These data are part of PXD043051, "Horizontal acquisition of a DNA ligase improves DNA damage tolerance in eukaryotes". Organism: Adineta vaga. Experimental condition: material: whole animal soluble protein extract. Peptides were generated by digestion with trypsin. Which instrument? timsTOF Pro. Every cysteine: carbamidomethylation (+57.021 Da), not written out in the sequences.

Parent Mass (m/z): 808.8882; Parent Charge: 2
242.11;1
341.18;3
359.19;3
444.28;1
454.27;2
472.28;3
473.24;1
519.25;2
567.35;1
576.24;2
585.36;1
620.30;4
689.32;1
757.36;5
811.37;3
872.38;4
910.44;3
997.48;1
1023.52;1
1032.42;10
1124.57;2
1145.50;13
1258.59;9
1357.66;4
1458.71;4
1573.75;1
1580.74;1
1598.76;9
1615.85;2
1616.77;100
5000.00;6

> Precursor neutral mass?
Result 1615.762 Da; calc: (m/z − 1.00728) × 2.

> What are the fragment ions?
242.11  b3-H2O
341.18  b4-H2O
359.19  b4
444.28  a5
454.27  b5-H2O
472.28  b5
519.25  y4
567.35  b6-H2O
585.36  b6
620.30  y5
757.36  y6
872.38  y7
997.48  b9
1032.42  y8
1145.50  y9
1258.59  y10
1357.66  y11
1458.71  y12
1616.77  prec

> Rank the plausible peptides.
GTTVILCDHTNTER
Match confidence: 99%

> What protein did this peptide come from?
NIF3-like protein 1 (EDS130_LOCUS18159, A0A814LI17, Adineta ricciae), residues 1447 to 1460 (not unique: other genes encoding it, 13).

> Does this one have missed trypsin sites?
None.